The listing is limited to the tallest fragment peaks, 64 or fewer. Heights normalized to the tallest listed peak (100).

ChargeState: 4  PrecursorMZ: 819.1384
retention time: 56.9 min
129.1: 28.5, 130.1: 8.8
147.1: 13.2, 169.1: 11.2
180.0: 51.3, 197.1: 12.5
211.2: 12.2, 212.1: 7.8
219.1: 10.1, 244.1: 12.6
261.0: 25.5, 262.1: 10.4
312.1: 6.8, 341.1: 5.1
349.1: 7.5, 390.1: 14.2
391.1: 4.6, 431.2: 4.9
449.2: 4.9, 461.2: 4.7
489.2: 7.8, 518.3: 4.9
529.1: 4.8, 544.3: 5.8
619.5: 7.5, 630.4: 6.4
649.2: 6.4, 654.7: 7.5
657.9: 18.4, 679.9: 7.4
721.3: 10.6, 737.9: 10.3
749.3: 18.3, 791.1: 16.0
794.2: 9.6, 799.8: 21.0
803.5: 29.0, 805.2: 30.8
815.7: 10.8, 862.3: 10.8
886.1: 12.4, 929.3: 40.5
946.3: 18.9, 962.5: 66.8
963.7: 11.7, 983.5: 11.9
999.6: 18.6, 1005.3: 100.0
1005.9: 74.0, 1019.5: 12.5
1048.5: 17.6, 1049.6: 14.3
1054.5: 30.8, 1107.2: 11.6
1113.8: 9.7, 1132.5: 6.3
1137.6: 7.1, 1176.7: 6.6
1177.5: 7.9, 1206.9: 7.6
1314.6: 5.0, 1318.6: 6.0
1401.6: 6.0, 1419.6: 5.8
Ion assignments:
129.1 → y1-H2O
147.1 → y1
244.1 → y2-H2O
261.0 → b2
349.1 → y3
390.1 → b3
391.1 → b3 isotope
461.2 → a4
489.2 → b4
657.9 → y12++
749.3 → y8
805.2 → y22+++
862.3 → y9
886.1 → y24+++
929.3 → y25+++
962.5 → y26+++
1005.3 → y27+++ or b27+++
1048.5 → y10
1049.6 → y10 isotope
1054.5 → y28+++
1113.8 → b19++
1177.5 → y11
1314.6 → y12
1401.6 → y13
Leading candidate: LM[+15.9949]EVEQDQRITAEEAISHEWISGNAASDK, firm
Modified residues: oxidation on M2
Molecular formula: C137H217N39O52S
Precursor error: -0.3 ppm
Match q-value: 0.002
Protein's organism: Mus musculus
Neutral mass: 3272.524 Da
Residues whose order the peaks leave open: Q6-D7, Q8-I16, S22-A26, S27-D28

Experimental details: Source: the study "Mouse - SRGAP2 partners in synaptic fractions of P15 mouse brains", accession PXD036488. The sample was taken from Mus musculus. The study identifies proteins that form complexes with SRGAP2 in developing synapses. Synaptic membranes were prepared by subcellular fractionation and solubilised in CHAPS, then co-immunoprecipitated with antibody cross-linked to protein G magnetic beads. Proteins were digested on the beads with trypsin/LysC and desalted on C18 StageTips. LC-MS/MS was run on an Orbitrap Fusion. Experimental condition: strain: Swiss; material: brain synaptic membrane fraction; time: postnatal day 15; extract: co-immunoprecipitation, on-bead tryptic digest. The digestion used trypsin. MS instrument: Orbitrap Fusion | fragmentation: HCD. Fragment tolerance: 0.5 m/z.